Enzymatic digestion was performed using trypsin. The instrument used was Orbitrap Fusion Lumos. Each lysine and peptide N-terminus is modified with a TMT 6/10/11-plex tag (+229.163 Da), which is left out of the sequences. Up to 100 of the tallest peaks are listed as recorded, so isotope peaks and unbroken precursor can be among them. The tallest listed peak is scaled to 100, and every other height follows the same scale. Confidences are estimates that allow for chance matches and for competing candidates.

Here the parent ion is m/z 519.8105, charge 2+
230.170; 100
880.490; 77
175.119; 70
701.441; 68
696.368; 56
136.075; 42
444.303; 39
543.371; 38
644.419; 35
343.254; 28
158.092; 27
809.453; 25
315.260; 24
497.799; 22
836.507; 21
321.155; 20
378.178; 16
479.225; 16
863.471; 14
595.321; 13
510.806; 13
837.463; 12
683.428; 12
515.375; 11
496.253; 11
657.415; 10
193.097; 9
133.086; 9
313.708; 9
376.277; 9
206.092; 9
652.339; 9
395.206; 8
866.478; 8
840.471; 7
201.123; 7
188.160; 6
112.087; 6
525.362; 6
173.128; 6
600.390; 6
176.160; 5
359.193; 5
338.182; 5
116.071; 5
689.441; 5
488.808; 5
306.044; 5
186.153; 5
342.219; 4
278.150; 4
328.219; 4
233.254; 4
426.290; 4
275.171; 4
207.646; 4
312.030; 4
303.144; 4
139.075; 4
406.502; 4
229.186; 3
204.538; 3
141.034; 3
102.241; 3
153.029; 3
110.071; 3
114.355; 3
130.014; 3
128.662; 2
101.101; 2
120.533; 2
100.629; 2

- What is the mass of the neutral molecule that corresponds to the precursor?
  It is 1037.606 Da, since (m/z − 1.00728) × 2 gives that value.

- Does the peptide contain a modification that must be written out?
  No, there is none to report.

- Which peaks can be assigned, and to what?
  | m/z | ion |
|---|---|
| 175.119 | y1 +R |
| 338.182 | y2 +Y |
| 395.206 | y3 +G |
| 496.253 | y4 +T |
| 595.321 | y5 +V |
| 696.368 | y6 +T |
| 343.254 | b1 +I |
| 444.303 | b2 +T |
| 543.371 | b3 +V |
| 644.419 | b4 +T |
| 701.441 | b5 +G |
| 158.092 | y1-NH3 |
| 321.155 | y2-NH3 |
| 378.178 | y3-NH3 |
| 479.225 | y4-NH3 |
| 426.290 | b2-H2O |
| 525.362 | b3-H2O |
| 683.428 | b5-H2O |
| 315.260 | a1 |
| 515.375 | a3 |
| 510.806 | precursor-H2O++ |
| 173.128 | internal TV-CO |
| 201.123 | internal TV |
| 359.193 | internal TVTG |
| 112.087 | Imm-R-NH3 |
| 136.075 | Imm-Y |
| 230.170 | whole tag |

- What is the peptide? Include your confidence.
  ITVTGYR
Certainty: confident
Also possible: none in contention

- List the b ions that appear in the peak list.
  b1, b2, b3, b4 and b5.

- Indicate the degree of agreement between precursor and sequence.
  Against the calculated m/z of 519.8109, the error is -0.8 ppm.

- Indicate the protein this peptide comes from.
  Prealbumin-like fold domain-containing protein (LOC489992, A0A8C0RMM5), residues 955 to 961.